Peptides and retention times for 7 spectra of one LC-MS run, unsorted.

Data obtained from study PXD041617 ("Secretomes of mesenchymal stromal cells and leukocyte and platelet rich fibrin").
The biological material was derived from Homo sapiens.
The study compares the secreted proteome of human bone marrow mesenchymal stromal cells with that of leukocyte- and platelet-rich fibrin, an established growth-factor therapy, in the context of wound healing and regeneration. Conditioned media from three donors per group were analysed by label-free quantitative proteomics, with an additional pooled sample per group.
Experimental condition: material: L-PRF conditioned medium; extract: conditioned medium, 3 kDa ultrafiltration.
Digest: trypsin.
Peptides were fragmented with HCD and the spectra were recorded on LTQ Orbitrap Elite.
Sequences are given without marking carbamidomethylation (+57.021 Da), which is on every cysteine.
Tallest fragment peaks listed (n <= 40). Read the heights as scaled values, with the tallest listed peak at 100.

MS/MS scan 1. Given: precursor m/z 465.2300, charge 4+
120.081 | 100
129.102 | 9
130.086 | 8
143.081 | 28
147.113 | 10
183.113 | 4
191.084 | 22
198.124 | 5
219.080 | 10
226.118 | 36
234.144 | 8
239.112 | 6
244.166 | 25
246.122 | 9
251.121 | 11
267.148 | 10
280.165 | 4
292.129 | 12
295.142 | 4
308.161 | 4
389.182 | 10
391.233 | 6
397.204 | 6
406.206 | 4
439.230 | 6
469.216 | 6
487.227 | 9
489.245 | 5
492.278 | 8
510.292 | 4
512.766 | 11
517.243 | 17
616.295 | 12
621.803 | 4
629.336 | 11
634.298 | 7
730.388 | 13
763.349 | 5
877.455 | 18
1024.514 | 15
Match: SGFPQVSMFFTHTFPK
P(correct): 0.99
Peaks accounted for: 120.081 immonium F, 226.118 int PQ, 244.166 y2, 191.084 int SM-CO, 877.455 y7, 517.243 b5, 1024.514 y8, 730.388 y6, 292.129 b3, 512.766 y8++, 629.336 y5, 147.113 y1, 389.182 b4, 219.080 int SM, 267.148 int FF-CO, 487.227 int FTHT, 129.102 y1-H2O, 130.086 y1-NH3, 492.278 y4, 439.230 y7++, 239.112 int TH, 391.233 y3, 489.245 a5, 198.124 int PQ-CO, 295.142 int FF, 621.803 y10++
Retention time: 120.3 min

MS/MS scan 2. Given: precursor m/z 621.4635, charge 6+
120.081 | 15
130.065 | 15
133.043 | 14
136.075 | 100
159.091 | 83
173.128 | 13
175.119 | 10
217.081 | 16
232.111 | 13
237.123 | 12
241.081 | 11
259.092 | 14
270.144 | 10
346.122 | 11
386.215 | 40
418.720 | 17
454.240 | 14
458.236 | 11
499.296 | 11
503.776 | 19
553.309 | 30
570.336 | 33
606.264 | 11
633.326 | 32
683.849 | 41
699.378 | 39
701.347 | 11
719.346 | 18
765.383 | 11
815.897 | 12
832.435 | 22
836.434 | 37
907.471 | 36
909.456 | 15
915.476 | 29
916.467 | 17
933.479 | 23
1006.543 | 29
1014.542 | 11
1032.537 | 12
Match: YFAHSILTVSEEEWNTGETYTCVVAHEALPNR
P(correct): 0.99
Peaks accounted for: 136.075 immonium Y, 159.091 immonium W, 683.849 y12++, 386.215 y3, 699.378 y6, 836.434 y7, 907.471 y8, 570.336 y5, 633.326 y11++, 553.309 y10++, 915.476 b8-H2O, 1006.543 y9, 933.479 b8, 832.435 b7, 503.776 y9++, 719.346 b6, 418.720 y7++, 217.081 int SE, 120.081 immonium F, 454.240 y8++, 133.043 immonium C(cam), 259.092 int EE, 815.897 y14++, 1032.537 b9, 606.264 b5, 241.081 int EE-H2O, 1014.542 b9-H2O, 458.236 b8-H2O++, 701.347 b6-H2O, 499.296 y4, 765.383 y13++, 346.122 int SEE, 175.119 y1
Retention time: 127.1 min

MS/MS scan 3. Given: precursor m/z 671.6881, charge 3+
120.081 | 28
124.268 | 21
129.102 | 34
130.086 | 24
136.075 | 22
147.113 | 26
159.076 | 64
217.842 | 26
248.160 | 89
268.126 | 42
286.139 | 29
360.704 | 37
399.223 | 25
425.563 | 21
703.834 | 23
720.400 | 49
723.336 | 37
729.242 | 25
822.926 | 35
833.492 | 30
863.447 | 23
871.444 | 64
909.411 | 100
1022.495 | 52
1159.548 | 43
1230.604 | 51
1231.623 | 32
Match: TGLPSTLLAHIWSLCDTK
P(correct): 0.99
Peaks accounted for: 909.411 y7, 248.160 y2, 871.444 y15++, 159.076 b2, 1022.495 y8, 1230.604 y10, 1159.548 y9, 268.126 int PST-H2O, 723.336 y6, 822.926 y14++, 129.102 y1-H2O, 286.139 int PST, 147.113 y1, 399.223 int LPST, 130.086 y1-NH3
Retention time: 134.4 min

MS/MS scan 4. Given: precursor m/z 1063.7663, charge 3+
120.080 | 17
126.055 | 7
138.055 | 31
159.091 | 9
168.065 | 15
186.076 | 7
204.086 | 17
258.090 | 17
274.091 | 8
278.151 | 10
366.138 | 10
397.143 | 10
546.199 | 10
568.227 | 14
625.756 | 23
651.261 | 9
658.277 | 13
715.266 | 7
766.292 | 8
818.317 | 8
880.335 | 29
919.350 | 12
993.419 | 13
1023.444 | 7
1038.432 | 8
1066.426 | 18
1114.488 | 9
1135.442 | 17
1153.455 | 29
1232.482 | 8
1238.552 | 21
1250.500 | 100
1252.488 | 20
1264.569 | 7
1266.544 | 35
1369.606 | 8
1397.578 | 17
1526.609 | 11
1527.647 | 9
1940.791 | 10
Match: RQEEDCTFSIMENNGQPCINDDEEMK
P(correct): 0.99
Peaks accounted for: 1250.500 y10, 1266.544 b10, 1153.455 b9, 880.335 y7, 625.756 y10++, 1238.552 a10, 1066.426 b8, 1135.442 b9-H2O, 258.090 int PC, 120.080 immonium F, 1397.578 b11, 568.227 b9-H2O++, 993.419 y8, 658.277 b5, 919.350 b7, 1526.609 b12, 278.151 y2, 651.261 y5, 1038.432 a8, 766.292 y6, 818.317 b6, 1232.482 y10-H2O, 715.266 int PCINDD
Retention time: 79.8 min

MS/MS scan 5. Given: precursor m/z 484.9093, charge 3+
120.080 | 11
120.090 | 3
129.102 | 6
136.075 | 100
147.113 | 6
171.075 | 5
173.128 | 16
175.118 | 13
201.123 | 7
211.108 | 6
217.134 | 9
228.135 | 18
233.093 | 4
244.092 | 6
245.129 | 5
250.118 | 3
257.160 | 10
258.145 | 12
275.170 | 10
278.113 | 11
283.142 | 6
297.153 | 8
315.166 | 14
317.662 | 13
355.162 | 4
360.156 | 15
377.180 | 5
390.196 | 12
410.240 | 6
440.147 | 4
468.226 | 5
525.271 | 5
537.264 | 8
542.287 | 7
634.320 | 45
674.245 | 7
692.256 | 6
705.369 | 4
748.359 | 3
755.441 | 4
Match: VQSINYNPFDQK
P(correct): 0.99
Peaks accounted for: 136.075 immonium Y, 634.320 y5, 228.135 b2, 173.128 int SI-CO, 360.156 int PFD, 315.166 b3, 317.662 y5++, 258.145 y2-NH3, 390.196 y3, 120.080 immonium F, 278.113 int NY, 275.170 y2, 257.160 y2-H2O, 217.134 int PF-CO, 297.153 b3-H2O, 537.264 y4, 542.287 b5, 201.123 int SI, 410.240 b4-H2O, 129.102 y1-H2O, 244.092 int DQ, 147.113 y1, 211.108 b2-NH3, 525.271 b5-NH3, 245.129 int PF, 748.359 y6, 250.118 int NY-CO
Retention time: 73.5 min

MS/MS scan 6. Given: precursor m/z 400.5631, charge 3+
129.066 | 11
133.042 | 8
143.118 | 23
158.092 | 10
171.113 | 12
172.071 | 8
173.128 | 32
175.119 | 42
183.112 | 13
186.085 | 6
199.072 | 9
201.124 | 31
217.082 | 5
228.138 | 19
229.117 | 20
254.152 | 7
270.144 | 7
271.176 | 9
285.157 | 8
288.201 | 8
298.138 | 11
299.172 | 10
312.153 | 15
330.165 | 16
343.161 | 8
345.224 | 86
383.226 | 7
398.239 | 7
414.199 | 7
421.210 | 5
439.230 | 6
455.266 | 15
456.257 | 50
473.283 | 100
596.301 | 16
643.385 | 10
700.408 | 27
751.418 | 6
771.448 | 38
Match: LDTVAGGLQGLR
P(correct): 0.99
Peaks accounted for: 473.283 y4, 345.224 y3, 456.257 y4-NH3, 175.119 y1, 771.448 y8, 201.124 a2, 700.408 y7, 143.118 int VA-CO, 229.117 b2, 330.165 b3, 596.301 b7-H2O, 312.153 b3-H2O, 171.113 int VA, 129.066 int AG, 299.172 int GLQ, 643.385 y6, 158.092 y1-NH3, 271.176 y2-NH3, 199.072 int DT-H2O, 285.157 int VAGG, 288.201 y2, 186.085 int QG, 217.082 int DT
Retention time: 66.0 min

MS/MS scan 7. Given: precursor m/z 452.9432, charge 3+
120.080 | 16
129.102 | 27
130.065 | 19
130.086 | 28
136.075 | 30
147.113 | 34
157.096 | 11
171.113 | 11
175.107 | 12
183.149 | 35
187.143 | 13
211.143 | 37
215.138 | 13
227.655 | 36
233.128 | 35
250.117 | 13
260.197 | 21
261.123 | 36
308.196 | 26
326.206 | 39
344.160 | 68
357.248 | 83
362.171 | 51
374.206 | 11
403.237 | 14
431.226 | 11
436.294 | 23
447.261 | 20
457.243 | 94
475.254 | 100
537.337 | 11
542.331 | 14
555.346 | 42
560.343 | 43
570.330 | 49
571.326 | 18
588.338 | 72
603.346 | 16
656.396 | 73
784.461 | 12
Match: LPYTIITTPPLK
P(correct): 0.98
Peaks accounted for: 475.254 b4, 457.243 b4-H2O, 357.248 y3, 656.396 y6, 588.338 b5, 344.160 int PYT-H2O, 362.171 int PYT, 570.330 b5-H2O, 560.343 a5, 555.346 y5, 211.143 b2, 261.123 int PY, 227.655 y4++, 183.149 a2, 233.128 int PY-CO, 147.113 y1, 136.075 immonium Y, 130.086 y1-NH3, 129.102 y1-H2O, 308.196 int PPL, 436.294 y4-H2O, 260.197 y2, 447.261 a4, 187.143 int TI-CO, 215.138 int TI, 784.461 b7-H2O, 374.206 b3, 537.337 y5-H2O
Retention time: 101.8 min